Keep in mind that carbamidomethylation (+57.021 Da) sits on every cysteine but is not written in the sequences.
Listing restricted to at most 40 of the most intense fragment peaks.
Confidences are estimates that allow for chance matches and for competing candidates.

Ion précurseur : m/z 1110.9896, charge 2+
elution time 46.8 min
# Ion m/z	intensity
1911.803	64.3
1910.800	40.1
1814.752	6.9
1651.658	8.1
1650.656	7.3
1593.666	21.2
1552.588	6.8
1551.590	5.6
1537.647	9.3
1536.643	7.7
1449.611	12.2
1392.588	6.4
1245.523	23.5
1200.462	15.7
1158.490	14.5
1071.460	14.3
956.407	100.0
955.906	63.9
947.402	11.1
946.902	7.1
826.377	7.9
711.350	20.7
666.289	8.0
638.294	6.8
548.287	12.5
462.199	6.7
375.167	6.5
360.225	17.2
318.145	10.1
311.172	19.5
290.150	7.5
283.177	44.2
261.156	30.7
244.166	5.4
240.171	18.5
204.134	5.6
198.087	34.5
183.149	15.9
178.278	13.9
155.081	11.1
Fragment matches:
  204.134 y(2) +GK
  261.156 y(3) +G
  360.225 y(4) +V
  548.287 y(6) +GM
  711.350 y(7) +Y
  826.377 y(8) +D
  1071.460 y(11) +GGM
  1158.490 y(12) +S
  1245.523 y(13) +S
  1392.588 y(14) +F
  1449.611 y(15) +G
  1536.643 y(16) +S
  1593.666 y(17) +G
  1910.800 y(20) +PGY
  955.906 y(20)++
  198.087 b(2) +(carb)-GP
  311.172 b(3) +I
  946.902 y(20)-H2O++
  283.177 a(3)
  155.081 int(PG)
  318.145 int(PGY)
  375.167 int(PGYG)
  462.199 int(PGYGS)
  947.402 y(20)-H2O++ isotope
  956.407 y(20)++ isotope
  1537.647 y(16) isotope
  1911.803 y(20) isotope
Plausible peptides:
#1 (carb)-GPIPGYGSGFSSGGMDYGMVGGK (confidence 0.80)
Neutral mass: 2219.965 Da

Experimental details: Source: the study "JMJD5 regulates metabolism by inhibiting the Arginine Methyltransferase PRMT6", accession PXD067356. The study covers Homo sapiens and Mus musculus. Sample conditions: genotype: JMJD5 wild type. Proteins were digested with trypsin. These are HCD spectra acquired on Orbitrap Fusion Lumos.